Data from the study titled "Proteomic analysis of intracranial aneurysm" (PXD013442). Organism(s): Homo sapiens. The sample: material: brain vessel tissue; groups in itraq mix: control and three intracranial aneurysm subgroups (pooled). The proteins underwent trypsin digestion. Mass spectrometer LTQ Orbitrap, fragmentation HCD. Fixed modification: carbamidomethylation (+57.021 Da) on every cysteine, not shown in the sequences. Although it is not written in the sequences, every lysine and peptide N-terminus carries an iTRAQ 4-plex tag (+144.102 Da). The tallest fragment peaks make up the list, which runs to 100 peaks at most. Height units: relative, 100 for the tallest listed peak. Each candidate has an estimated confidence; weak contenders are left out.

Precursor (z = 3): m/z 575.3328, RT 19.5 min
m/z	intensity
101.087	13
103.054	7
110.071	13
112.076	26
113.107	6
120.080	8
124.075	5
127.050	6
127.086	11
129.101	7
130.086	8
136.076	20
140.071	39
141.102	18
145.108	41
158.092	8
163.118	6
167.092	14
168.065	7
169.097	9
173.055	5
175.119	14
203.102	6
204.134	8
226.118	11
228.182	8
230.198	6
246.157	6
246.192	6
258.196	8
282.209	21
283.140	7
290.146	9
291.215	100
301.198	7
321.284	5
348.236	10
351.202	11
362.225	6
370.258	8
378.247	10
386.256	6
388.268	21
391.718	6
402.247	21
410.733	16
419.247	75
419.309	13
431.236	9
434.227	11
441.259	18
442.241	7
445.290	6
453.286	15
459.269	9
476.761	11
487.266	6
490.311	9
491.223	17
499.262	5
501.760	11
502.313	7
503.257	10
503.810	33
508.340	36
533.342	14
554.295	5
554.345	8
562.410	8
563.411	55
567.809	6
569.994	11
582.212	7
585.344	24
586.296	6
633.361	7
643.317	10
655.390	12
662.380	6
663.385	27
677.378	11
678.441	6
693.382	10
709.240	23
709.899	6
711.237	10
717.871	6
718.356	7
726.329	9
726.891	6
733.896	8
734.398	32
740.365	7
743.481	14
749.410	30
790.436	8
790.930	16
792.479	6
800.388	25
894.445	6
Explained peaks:
291.215,y1
563.411,y2
282.209,y2++
362.225,y3++
419.247,y4++
476.761,y5++
633.361,y8++
733.896,y10++
258.196,b1
459.269,b3
410.733,y4-NH3++
567.809,y7-H2O++
441.259,b3-H2O
442.241,b3-NH3
554.345,b4-H2O
655.390,b5-H2O
230.198,a1
145.108,cleaved tag
Best candidate: INSITVDNCKK, near certain, 99%
Modified residues: only the fixed ones; From protein: Adenylyl cyclase-associated protein 1 (CAP1, Q01518); Position in protein: 367-377; Protein's organism: Homo sapiens; Observed mass: 1722.977 Da